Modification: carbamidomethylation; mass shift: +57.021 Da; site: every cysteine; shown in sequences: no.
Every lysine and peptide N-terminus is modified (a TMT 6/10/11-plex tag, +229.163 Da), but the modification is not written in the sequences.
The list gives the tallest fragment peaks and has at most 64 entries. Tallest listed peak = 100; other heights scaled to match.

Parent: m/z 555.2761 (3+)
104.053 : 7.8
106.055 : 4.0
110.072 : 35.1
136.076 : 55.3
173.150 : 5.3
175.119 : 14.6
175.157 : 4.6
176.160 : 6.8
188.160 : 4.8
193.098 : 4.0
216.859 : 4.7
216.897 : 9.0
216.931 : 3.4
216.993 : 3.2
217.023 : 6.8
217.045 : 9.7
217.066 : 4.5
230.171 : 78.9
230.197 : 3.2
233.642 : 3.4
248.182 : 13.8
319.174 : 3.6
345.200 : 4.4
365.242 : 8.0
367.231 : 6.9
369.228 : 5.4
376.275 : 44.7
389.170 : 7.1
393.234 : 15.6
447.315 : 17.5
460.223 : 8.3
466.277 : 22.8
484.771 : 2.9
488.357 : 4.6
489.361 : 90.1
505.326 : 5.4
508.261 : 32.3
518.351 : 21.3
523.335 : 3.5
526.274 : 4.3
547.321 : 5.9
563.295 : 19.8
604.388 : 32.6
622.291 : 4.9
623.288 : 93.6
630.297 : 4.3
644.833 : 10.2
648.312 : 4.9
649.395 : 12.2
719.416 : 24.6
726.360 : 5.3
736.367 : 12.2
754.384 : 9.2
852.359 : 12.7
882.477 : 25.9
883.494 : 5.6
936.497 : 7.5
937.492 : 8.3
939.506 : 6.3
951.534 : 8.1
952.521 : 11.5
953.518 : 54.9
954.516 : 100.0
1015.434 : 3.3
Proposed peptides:
1) DN[Deamidated]STM[Oxidation]GYMAAK: near certain, 99%
Theoretical neutral mass: 1662.7999 Da; Precursor mass error: +4.0 ppm; Intensity explained: 27%; Measured neutral mass: 1662.806 Da
Marked peaks:
376.275,y1
447.315,y2
518.351,y3
649.395,y4
345.200,b1
460.223,b2
648.312,b4
852.359,b6
1015.434,b7
952.521,y7-64
630.297,b4-18
104.053,immonium M
136.076,immonium Y
230.171,cleaved tag

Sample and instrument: organism=Rattus norvegicus. Experimental condition: material: adenohypophysis; multiplexed conditions: negative control and GnRH (gonadorelin) treated. The protein sample was treated with trypsin for digestion. MS2 spectra: HCD, acquired on Q Exactive HF.